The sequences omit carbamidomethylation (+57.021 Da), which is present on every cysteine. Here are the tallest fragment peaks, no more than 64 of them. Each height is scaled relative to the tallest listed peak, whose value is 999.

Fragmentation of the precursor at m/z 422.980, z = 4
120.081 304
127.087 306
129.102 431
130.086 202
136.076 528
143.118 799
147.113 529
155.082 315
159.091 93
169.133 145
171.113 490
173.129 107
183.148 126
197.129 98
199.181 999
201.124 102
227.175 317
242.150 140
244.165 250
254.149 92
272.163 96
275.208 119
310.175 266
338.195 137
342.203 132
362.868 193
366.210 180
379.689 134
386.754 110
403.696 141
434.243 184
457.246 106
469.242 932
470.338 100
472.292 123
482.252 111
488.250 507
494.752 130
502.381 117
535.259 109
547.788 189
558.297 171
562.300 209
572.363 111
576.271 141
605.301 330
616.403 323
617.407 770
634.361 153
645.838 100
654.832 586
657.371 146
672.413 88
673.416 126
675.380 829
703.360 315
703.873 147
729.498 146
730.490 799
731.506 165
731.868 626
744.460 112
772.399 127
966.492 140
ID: LLGPVDKGHDVTFYK
Chance of being right: 0.99
Modifications: none
Share of listed intensity explained: 59%
Cleavages seen: 11 of 14
Species: Homo sapiens
Measured neutral mass: 1687.891 Da
Peak labels: [(147.113, "y1+ +K"), (310.175, "y2+ +Y"), (457.246, "y3+ +F"), (558.297, "y4+ +T"), (657.371, "y5+ +V"), (772.399, "y6+ +D"), (547.788, "y9++ +KGH"), (605.301, "y10++ +D"), (654.832, "y11++ +V"), (703.360, "y12++ +P"), (469.242, "y12+++"), (731.868, "y13++ +G"), (488.250, "y13+++"), (227.175, "b2+ +LL"), (129.102, "y1-H2O+"), (130.086, "y1-NH3+"), (645.838, "y11-H2O++"), (199.181, "a2+"), (127.087, "internal GP-CO"), (143.118, "internal LG-CO"), (155.082, "internal GP"), (169.133, "internal PV-CO"), (171.113, "internal LG"), (173.129, "internal VT-CO"), (197.129, "internal PV"), (201.124, "internal VT"), (254.149, "internal GPV"), (120.081, "imm F"), (136.076, "imm Y")]

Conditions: The sample originates from Homo sapiens. The proteins had been digested by trypsin. Fragmentation was carried out by HCD.